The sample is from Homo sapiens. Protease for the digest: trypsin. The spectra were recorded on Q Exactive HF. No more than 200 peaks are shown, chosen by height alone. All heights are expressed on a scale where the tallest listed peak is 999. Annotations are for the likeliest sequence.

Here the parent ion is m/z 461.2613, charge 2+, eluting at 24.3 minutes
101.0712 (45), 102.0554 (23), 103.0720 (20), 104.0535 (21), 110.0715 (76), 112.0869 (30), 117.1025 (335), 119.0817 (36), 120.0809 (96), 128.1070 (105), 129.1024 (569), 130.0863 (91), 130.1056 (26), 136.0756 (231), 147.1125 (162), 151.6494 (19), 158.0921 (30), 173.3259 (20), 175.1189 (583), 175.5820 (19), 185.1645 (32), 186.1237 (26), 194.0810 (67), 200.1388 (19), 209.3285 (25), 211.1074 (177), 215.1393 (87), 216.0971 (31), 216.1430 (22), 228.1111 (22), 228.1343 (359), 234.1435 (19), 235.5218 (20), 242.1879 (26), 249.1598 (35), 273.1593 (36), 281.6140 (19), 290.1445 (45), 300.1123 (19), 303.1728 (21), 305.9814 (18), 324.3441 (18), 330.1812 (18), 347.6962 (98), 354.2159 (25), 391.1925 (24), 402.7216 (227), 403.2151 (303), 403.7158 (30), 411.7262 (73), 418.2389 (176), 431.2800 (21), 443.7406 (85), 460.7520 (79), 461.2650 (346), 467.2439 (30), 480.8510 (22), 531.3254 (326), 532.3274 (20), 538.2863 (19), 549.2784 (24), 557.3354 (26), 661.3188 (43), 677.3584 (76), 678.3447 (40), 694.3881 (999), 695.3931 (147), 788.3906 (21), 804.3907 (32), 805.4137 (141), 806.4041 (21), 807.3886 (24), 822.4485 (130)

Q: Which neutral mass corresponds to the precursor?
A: 920.508 Da, found by subtracting 1.00728 from the m/z and multiplying the difference by 2.

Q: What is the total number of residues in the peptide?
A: A total of 7 residues.

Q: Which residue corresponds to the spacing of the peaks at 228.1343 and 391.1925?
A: The residue mass of tyrosine (Y) is 163.0633, which matches the gap of 163.0582.

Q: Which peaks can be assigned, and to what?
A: imm Q = 101.0712, imm R-NH3 = 112.0869, imm Y = 136.0756, y1-NH3 = 158.0921, y1 = 175.1189, a2 = 200.1388, b2-NH3 = 211.1074, b2 = 228.1343, int(LK) = 242.1879, y2 = 290.1445, y5++ = 347.6962, b3 = 391.1925, y6-H2O++ = 402.7216, y6-NH3++ = 403.2151, y6-NH3++ isotope = 403.7158, y6++ = 411.7262, y3 = 418.2389, y4 = 531.3254, y4 isotope = 532.3274, y5-NH3 = 677.3584, y5 = 694.3881, y5 isotope = 695.3931, y6-NH3 = 805.4137, y6 = 822.4485

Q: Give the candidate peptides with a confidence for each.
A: VQYLKDR
ID confidence: confident, 99%

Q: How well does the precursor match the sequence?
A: The error is +0.1 ppm relative to the theoretical m/z of 461.2613.

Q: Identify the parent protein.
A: Chitinase-3-like protein 1 (CHI3L1, P36222), residues 338 to 344.

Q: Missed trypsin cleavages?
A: Missed after K5; count 1.

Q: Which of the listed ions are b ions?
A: b2 and b3.